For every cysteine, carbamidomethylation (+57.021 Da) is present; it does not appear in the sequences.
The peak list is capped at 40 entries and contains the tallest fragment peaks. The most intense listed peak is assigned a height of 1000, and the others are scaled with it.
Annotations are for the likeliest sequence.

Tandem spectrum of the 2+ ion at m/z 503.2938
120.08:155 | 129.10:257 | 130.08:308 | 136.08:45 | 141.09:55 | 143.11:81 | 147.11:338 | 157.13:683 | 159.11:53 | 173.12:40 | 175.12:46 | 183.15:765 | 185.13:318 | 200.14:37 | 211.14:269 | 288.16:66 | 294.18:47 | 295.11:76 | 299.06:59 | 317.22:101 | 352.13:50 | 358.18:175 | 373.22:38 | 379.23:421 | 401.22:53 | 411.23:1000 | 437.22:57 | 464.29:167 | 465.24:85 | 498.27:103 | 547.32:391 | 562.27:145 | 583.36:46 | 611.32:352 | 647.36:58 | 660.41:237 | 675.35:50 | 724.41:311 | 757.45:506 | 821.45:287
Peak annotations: 120.08 = F immonium, 129.10 = y1-H2O, 130.08 = y1-NH3, 147.11 = y1, 157.13 = a2, 183.15 = internal PI-CO, 185.13 = b2, 211.14 = internal PI, 295.11 = internal M[Oxidation]F, 317.22 = y3, 352.13 = internal M[Oxidation]FG, 358.18 = internal PIM[Oxidation], 379.23 = y7-CH4SO++, 411.23 = y7++, 464.29 = y4, 547.32 = y5-CH4SO, 562.27 = internal PIM[Oxidation]FG, 611.32 = y5, 660.41 = y6-CH4SO, 675.35 = internal PIM[Oxidation]FGI, 724.41 = y6
Leading candidate: LAPIM[Oxidation]FGIK (0.99)
Mass error: +0.2 ppm
Share of listed intensity explained: 79%
Cleavages seen: 6 of 8
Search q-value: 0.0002
Organism: Homo sapiens
Neutral mass: 1004.573 Da
Stretches of unproven order: L1-A2, G7-I8

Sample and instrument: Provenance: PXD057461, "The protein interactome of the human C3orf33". The material is from Homo sapiens. Conditions of this sample: strain: U2OS; material: cells; genotype: stable expression of 3xFlag-tagged C3orf33; treatment: anti-Flag affinity purification; medium: DMEM high glucose with 10% FBS; extract: anti-Flag bead eluate (3xFlag peptide competition). Proteins were proteolysed with trypsin. The mass spectrometer was Q Exactive.